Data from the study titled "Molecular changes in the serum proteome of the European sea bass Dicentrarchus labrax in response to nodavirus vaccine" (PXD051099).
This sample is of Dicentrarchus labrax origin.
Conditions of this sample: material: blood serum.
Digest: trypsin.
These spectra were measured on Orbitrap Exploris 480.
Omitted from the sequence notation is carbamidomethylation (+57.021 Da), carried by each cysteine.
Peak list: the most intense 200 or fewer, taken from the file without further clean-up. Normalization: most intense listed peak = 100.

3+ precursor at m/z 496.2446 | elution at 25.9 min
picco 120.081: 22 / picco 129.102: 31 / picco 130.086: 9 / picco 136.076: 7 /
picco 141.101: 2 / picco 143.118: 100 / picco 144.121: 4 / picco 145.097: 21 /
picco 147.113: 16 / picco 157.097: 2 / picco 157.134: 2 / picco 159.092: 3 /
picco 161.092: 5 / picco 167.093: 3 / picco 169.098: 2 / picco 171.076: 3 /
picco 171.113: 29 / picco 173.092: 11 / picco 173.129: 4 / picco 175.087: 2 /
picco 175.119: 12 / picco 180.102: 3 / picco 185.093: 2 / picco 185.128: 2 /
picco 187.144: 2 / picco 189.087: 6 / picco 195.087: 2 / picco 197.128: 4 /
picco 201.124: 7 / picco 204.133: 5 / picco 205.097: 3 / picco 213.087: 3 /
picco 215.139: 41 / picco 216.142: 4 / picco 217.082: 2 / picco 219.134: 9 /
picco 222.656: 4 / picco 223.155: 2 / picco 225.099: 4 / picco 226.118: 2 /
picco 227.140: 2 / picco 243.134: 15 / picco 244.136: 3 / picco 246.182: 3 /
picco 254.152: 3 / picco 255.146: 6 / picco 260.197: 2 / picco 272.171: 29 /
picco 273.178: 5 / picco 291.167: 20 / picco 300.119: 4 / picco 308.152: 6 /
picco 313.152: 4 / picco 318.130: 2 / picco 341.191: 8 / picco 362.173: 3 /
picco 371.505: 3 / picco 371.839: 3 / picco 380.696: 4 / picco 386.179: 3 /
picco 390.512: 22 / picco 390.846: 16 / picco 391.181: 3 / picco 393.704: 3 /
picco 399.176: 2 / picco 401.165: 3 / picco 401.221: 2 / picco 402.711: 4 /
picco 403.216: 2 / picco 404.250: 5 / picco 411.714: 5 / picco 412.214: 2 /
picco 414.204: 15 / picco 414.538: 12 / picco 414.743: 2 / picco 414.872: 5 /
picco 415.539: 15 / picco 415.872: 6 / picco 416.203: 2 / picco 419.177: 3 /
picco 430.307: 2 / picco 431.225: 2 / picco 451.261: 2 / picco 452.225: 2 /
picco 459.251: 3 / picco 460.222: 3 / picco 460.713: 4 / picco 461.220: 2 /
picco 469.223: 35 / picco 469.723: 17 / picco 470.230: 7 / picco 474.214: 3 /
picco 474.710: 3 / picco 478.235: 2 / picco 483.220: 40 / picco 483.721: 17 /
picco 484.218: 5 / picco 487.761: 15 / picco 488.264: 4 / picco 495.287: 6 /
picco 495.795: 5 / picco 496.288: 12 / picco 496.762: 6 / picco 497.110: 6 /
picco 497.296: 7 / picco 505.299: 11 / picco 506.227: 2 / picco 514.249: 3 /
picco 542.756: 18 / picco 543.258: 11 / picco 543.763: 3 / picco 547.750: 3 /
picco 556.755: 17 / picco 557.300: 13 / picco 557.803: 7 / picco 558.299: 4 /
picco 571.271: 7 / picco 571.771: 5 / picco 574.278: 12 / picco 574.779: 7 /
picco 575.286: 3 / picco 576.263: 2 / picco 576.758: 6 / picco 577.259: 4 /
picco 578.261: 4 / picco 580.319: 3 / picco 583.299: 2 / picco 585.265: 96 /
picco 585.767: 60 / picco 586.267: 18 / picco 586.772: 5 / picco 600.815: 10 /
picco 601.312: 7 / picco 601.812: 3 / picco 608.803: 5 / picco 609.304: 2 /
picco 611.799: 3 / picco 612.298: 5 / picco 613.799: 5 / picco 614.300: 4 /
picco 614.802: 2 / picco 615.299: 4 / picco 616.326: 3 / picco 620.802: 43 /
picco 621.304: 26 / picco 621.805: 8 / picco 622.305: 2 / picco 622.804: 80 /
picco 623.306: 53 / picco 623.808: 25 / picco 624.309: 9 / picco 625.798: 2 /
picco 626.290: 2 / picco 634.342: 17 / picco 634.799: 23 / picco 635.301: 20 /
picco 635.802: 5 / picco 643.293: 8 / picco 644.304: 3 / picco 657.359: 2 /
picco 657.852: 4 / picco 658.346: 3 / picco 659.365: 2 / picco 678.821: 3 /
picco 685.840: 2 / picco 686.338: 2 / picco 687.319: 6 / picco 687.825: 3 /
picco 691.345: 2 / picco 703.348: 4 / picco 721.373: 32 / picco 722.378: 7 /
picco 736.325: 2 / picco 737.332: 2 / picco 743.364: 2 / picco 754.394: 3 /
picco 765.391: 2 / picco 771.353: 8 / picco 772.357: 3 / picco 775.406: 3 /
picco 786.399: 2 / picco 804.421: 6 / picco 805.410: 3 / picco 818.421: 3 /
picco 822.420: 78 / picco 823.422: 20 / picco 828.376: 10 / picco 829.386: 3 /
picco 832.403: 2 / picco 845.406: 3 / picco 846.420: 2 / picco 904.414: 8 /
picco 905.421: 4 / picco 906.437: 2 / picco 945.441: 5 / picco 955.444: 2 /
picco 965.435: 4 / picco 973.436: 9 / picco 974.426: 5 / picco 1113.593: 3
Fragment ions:
imm(F)	120.081
imm(Y)	136.076
y2-H2O	201.124
y2	219.134
b6++	386.179
internal-GHFG	399.176
y8-NH3++	414.204
b8-H2O++	474.214
b8++	483.220
b8++ isotope	483.721
b9-H2O++	547.750
b9++	556.755
b10-H2O++	576.263
b10-NH3++	576.758
b10-NH3++ isotope	577.259
b10++	585.265
b10++ isotope	585.767
b10++ 2nd isotope	586.267
b10++ 3rd isotope	586.772
a5	615.299
b11-H2O++	625.798
b11-NH3++	626.290
b11++	634.799
b11++ isotope	635.301
b11++ 2nd isotope	635.802
b5	643.293
b12++	691.345
b6	771.353
b6 isotope	772.357
b7	828.376
b7 isotope	829.386
b8	965.435
Top candidate: GREYHQGHFGVIS (confidence 0.99)
Modifications: none; Calculated mass: 1485.7113 Da; Error: +0.4 ppm; Intensity explained: 23%; Cleavages seen: 8 of 12; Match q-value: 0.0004; Protein match: Alpha-2-macroglobulin (LOC127362165, A0A8P4G730); Measured neutral mass: 1485.712 Da